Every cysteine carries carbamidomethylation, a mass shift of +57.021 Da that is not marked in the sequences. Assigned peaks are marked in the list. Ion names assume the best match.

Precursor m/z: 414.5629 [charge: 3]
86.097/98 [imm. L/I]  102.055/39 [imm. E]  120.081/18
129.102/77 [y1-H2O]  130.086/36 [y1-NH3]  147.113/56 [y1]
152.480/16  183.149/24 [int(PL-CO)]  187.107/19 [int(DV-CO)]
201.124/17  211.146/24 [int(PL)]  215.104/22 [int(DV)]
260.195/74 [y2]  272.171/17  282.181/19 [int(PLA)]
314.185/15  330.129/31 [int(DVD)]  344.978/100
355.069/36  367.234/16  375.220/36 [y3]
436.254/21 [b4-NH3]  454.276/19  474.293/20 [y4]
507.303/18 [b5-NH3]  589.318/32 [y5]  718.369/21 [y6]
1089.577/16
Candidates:
1. NKPLAEDVDLK - 99%
Modifications: none
Chemical formula: C54H92N14O19
Theoretical neutral mass: 1240.6663 Da
Precursor mass error: +0.4 ppm
Matched intensity: 71%
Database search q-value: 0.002
Taxon: Streptococcus pneumoniae
Order not shown by the fragments: N1-A5

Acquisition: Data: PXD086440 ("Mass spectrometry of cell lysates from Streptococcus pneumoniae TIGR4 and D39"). The study's record names Streptococcus pneumoniae TIGR4 and Streptococcus pneumoniae D39. The sample: strain: TIGR4; genotype: wild type; material: cell lysate; extract: size-exclusion fractions 4-5, >10 kDa, SDS-PAGE band. The protein sample was treated with trypsin for digestion. Analysis was carried out on Q Exactive HF.